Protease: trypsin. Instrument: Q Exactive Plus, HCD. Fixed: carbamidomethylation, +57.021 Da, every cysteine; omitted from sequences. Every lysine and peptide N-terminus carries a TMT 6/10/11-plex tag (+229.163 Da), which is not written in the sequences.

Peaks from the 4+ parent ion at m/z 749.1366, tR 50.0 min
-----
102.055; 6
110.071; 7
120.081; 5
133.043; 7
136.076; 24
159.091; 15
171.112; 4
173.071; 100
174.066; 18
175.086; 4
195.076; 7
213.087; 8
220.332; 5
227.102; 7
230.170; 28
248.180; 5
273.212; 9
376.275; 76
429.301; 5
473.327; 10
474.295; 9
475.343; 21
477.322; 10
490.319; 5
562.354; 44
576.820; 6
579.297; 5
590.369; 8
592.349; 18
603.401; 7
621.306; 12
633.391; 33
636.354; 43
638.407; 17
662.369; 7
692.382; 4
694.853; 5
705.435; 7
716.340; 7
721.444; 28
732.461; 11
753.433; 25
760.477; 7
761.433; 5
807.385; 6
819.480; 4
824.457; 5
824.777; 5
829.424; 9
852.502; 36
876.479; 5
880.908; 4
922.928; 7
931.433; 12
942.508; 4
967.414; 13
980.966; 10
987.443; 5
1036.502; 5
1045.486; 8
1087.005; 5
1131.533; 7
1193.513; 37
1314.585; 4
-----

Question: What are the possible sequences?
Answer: LMPNM(ox)DVWRPCDTVETAVAWK (fairly high, 95%)

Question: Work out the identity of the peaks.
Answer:
102.06 → immonium E
133.04 → immonium C(cam)
159.09 → immonium W
230.17 → cleaved tag
376.28 → y1
474.30 → b2
562.35 → y2
633.39 → y3
694.85 → b9^2+
732.46 → y4
880.91 → b12^2+
931.43 → b13^2+
980.97 → b14^2+
1045.49 → b15^2+
1087.01 → b16-H2O^2+
1131.53 → b17^2+
Likely interfering peptide: VFADVDCYDLNIDTK (3+, m/z 749.39): y2 477.32, y3 592.35, b4 662.37, y4 705.44, b5 761.43, y5 819.48, b7 1036.50, b9 1314.59